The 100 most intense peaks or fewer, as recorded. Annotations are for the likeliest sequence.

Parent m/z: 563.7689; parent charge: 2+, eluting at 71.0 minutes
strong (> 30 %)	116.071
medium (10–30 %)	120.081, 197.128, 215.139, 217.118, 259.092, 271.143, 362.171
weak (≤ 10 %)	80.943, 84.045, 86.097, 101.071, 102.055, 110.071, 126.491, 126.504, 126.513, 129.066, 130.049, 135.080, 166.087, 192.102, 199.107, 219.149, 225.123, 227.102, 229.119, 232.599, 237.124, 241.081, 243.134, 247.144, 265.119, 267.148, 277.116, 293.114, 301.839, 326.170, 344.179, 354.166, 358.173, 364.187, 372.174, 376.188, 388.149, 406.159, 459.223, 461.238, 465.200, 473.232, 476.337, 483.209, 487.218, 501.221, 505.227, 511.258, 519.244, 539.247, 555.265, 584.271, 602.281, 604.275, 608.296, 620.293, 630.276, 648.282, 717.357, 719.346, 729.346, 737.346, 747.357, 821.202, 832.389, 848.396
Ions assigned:
* 116.071 = y(1)
* 217.118 = y(2)
* 120.081 = Imm-F
* 362.171 = y(3)-H2O
* 215.139 = a(2)
* 259.092 = int(EE)
* 102.055 = a(1)
* 483.209 = b(4)-H2O
* 86.097 = Imm-L/I
* 225.123 = b(2)-H2O
* 265.119 = int(YT)
* 354.166 = b(3)-H2O
* 406.159 = int(EEF)
* 243.134 = b(2)
* 630.276 = b(5)-H2O
* 372.174 = b(3)
* 241.081 = int(EE-H2O)
* 388.149 = int(EEF-H2O)
* 277.116 = int(EF)
* 648.282 = b(5)
* 199.107 = y(2)-H2O
* 247.144 = int(FV)
* 501.221 = b(4)
* 461.238 = y(4)-H2O
* 84.045 = Imm-E-H2O
* 237.124 = int(YT-CO)
* 747.357 = b(6)
* 505.227 = int(EEFV)
* 729.346 = b(6)-H2O
* 519.244 = int(LEEF)
* 511.258 = int(FVYT)
* 219.149 = int(FV-CO)
* 364.187 = int(VYT)
* 737.346 = y(6)-H2O
* 376.188 = int(EFV)
* 344.179 = a(3)
* 539.247 = int(EFVY)
* 620.293 = a(5)
Match: ELEEFVYTP 0.99
Modified residues: none
Formula: C53H75N9O18
Theoretical neutral mass: 1125.5230 Da
Mass error: +0.2 ppm
Intensity explained: 77%
Protein's organism: Sordaria macrospora
Order not shown by the fragments: E1-L2

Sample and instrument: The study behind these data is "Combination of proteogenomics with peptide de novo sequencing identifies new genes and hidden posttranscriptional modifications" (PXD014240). Origin (species): Sordaria macrospora. The sample: strain: R19027 (wild type); genotype: wild type; genome: PRJNA391581; material: mycelium; time: 7 days; medium: BMM liquid medium; method: trypsin digestion, pH 8. The peptides result from digestion with trypsin.